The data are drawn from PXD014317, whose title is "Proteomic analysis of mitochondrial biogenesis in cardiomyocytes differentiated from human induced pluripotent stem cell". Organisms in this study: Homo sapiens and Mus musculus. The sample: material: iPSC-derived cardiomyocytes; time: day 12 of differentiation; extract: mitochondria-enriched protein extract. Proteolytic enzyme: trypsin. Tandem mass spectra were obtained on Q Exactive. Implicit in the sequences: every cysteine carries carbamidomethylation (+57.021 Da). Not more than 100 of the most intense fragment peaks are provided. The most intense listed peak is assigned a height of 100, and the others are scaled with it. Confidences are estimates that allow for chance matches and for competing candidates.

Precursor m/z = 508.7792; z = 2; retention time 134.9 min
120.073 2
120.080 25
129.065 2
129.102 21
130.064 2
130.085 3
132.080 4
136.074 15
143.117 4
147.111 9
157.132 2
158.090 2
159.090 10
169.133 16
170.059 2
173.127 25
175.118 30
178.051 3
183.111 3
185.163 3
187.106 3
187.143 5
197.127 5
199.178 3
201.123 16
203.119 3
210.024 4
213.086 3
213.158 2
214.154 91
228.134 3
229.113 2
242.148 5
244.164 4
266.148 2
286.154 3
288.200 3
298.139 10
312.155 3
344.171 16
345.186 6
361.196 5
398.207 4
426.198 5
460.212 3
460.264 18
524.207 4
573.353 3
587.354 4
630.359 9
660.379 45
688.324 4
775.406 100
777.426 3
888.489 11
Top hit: QLDSLRER
Certainty: 90%
Other possibilities: none
Calculated mass: 1015.5411 Da | Explained intensity: 60% | Backbone bonds with an ion: 6 of 7 | Observed mass: 1015.544 Da | Residues the ladder does not order: R6-E7
Fragment annotation: 775.41 -> y6; 214.15 -> a2; 660.38 -> y5; 175.12 -> y1; 173.13 -> internal SL-28; 460.26 -> y3; 201.12 -> internal SL; 888.49 -> y7; 426.20 -> b4-18; 242.15 -> b2; 573.35 -> y4; 286.15 -> y2-18; 183.11 -> internal SL-18; 158.09 -> y1-17